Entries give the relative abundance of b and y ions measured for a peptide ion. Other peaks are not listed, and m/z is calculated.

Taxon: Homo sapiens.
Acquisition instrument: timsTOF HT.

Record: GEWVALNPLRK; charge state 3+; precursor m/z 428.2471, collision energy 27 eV
416.298 68 y3+
513.351 89 y4+
627.394 66 y5+
740.478 66 y6+
811.515 71 y7+
910.583 100 y8+

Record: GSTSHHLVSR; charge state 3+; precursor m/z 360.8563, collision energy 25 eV
262.151 11 y2+
306.185 14 y5++
361.219 53 y3+
374.714 18 y6++
418.230 20 y7++
468.754 19 y8++
474.303 100 y4+
512.270 24 y9++
607.258 10 b6+
611.362 70 y5+
748.421 9 y6+
835.453 13 y7+

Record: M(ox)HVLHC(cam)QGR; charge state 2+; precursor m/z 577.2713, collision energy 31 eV
360.199 25 y3+
384.170 33 b3+
497.254 100 b4+
520.230 19 y4+
657.289 32 y5+
770.373 37 y6+
869.441 37 y7+

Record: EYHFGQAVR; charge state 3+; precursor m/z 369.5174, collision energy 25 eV
274.187 78 y2+
345.224 100 y3+
430.172 56 b3+
530.305 50 y5+
634.262 65 b5+
677.373 65 y6+

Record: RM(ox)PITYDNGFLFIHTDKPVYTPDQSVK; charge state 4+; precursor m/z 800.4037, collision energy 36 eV
337.179 59 y6++
461.272 68 y4+
469.235 39 y8++
504.234 100 b8++
514.281 62 b4+
532.745 78 b9++
567.295 52 y10++
576.299 40 y5+
615.328 81 b5+
662.821 51 b11++
673.352 35 y6+
774.399 61 y7+
778.392 53 b6+
807.910 66 y14++
861.427 90 b14++
864.452 40 y15++
893.419 44 b7+
911.951 46 b15++
937.463 61 y8+
937.986 50 y16++
994.528 47 y17++
1007.461 67 b8+
1064.483 27 b9+
1133.584 31 y10+
1153.594 61 y20++
1211.551 40 b10+
1213.104 95 b20++
1324.635 25 b11+
1376.706 38 y12+

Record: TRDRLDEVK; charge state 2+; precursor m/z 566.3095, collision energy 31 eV
373.183 71 b3+
375.224 56 y3+
529.284 87 b4+
603.335 57 y5+
757.395 50 b6+
759.436 87 y6+
874.463 100 y7+
886.438 73 b7+
985.506 52 b8+